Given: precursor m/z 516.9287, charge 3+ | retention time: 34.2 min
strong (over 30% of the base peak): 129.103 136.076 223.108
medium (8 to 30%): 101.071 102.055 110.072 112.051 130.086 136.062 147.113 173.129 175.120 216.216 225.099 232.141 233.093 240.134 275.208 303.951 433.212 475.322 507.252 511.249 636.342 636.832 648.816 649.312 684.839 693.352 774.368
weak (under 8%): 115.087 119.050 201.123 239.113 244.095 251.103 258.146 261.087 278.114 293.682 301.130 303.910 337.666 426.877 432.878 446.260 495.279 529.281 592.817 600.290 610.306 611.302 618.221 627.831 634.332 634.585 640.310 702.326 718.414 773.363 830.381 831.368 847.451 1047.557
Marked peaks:
- immonium E, 102.055
- immonium H, 110.072
- y_1-H2O, 129.103
- y_1-NH3, 130.086
- immonium Y, 136.076
- y_1, 147.113
- b_2-NH3, 261.087
- y_2, 275.208
- b_2, 278.114
- y_5-H2O²⁺, 293.682
- y_4, 475.322
- precursor-NH3³⁺, 511.249
- y_10²⁺, 592.817
- y_11-NH3²⁺, 627.831
- y_11²⁺, 636.342
- y_12-NH3²⁺, 684.839
- y_12²⁺, 693.352
- b_6, 702.326
- y_6, 718.414
- b_7, 831.368
- y_7, 847.451
- y_9, 1047.557
Top candidate: YNSHSLENESIKK [0.99]
Modifications: none | Molecular formula: C66H105N19O24 | Precursor mass error: +4.1 ppm | Explained intensity: 45% | Cleavages seen: 9 of 12 | Residues the ladder does not order: S5-L6, N8-E9, S10-I11

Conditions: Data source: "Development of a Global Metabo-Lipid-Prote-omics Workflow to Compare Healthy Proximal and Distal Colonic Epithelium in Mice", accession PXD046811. Organism of origin: Mus musculus. Recorded for this sample: genotype: wild type; health: healthy. Protease used: trypsin. These are HCD spectra acquired on Q Exactive HF-X.